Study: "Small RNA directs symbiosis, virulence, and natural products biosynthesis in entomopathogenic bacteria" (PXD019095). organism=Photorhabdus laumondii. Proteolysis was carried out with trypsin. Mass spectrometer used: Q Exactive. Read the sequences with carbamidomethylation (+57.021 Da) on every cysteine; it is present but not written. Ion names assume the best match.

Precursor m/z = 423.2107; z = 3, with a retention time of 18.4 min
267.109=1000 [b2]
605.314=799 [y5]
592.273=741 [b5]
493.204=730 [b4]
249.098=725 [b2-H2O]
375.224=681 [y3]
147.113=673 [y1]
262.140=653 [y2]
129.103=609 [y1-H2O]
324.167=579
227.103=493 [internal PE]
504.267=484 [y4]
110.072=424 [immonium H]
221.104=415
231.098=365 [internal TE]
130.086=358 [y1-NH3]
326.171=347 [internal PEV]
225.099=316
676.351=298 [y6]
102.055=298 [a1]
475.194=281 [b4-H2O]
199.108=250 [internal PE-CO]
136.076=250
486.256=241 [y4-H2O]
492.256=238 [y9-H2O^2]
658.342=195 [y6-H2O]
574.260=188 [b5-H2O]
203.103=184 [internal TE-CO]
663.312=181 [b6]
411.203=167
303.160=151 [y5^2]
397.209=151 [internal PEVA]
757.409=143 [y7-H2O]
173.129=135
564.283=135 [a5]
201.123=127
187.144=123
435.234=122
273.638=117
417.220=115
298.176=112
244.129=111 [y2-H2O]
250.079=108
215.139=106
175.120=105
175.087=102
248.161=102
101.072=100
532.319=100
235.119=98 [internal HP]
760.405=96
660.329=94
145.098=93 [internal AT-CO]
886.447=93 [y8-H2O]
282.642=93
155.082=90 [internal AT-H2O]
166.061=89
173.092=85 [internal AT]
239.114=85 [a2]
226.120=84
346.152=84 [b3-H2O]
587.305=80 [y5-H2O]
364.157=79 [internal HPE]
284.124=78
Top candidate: EHPEVATELDK (prob. 0.99)
PTMs: none
Chemical formula: C54H86N14O21
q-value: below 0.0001
Protein match: Protein RecA (recA, Q7N7A6)
Protein positions: 312-322
Species: Photorhabdus laumondii
Precursor neutral mass: 1266.610 Da